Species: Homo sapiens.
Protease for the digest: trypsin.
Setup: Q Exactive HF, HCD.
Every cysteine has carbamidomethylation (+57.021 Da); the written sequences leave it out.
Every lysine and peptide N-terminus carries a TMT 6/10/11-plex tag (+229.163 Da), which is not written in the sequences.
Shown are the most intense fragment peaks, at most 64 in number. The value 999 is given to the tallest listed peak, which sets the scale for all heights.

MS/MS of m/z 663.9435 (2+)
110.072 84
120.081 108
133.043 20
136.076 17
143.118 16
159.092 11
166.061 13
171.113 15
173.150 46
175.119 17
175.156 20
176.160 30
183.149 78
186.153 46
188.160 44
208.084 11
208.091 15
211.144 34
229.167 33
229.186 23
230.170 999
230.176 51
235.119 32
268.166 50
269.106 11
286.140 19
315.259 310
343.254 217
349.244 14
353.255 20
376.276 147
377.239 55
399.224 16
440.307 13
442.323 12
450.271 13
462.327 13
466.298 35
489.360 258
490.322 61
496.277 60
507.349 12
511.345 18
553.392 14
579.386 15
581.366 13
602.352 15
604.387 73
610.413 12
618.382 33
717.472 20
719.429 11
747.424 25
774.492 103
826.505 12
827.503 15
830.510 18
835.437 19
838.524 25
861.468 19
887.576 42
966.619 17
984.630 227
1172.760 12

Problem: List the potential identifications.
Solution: IPLGLDLK - firm, 99%

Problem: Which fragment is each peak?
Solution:
- intact tag, 230.17
- internal PLG, 268.17
- internal GLD, 286.14
- a1+, 315.26
- b1+, 343.25
- y1+, 376.28
- internal LGLD, 399.22
- b2+, 440.31
- y2+, 489.36
- internal PLGLD, 496.28
- b3+, 553.39
- y3+, 604.39
- b4+, 610.41
- y4+, 717.47
- y5+, 774.49
- b6+, 838.52
- y6+, 887.58
- y7-H2O+, 966.62
- y7+, 984.63

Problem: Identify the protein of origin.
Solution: SURP and G-patch domain-containing protein 2 (SUGP2, Q8IX01), residues 298 to 305.